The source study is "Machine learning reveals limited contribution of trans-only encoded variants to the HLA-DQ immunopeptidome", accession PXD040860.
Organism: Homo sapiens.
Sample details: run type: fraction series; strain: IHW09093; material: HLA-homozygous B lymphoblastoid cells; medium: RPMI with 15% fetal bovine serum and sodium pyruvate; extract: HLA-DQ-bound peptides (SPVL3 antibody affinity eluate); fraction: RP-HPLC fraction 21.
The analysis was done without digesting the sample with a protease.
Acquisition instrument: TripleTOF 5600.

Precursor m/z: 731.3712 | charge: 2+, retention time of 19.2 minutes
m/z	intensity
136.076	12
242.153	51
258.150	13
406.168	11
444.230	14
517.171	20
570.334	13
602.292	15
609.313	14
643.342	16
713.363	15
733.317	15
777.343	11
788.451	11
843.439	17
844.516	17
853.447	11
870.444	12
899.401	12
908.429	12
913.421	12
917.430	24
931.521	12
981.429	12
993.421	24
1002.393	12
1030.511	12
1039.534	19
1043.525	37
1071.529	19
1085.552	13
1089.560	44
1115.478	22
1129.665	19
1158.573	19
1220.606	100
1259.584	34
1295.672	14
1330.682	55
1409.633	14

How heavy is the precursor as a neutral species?
That works out to 1460.728 Da: (m/z − 1.00728) × 2.

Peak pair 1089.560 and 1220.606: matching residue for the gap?
Between the peaks lies a gap of 131.046, matching methionine (M), for which the residue mass is 131.040.

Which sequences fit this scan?
  LQMNSLRAEDTAL | 99%

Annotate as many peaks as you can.
1089.560 (y10); 1220.606 (y11); 242.153 (b2); 843.439 (b7); 1043.525 (b9); 1158.573 (b10); 1259.584 (b11); 1330.682 (b12); 870.444 (y8-H2O); 1071.529 (y10-H2O); 602.292 (y11-NH3 2+)

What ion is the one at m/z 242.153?
The signal at m/z 242.153 corresponds to b2, namely the first 2 residues (LQ), charge 1+.

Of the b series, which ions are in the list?
b2, b7, b9, b10, b11 and b12.

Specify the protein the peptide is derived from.
Immunoglobulin heavy variable 3-43D (IGHV3-43D, P0DP04), residues 100 to 112 (shared; other genes: 2).

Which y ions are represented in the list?
y10 and y11.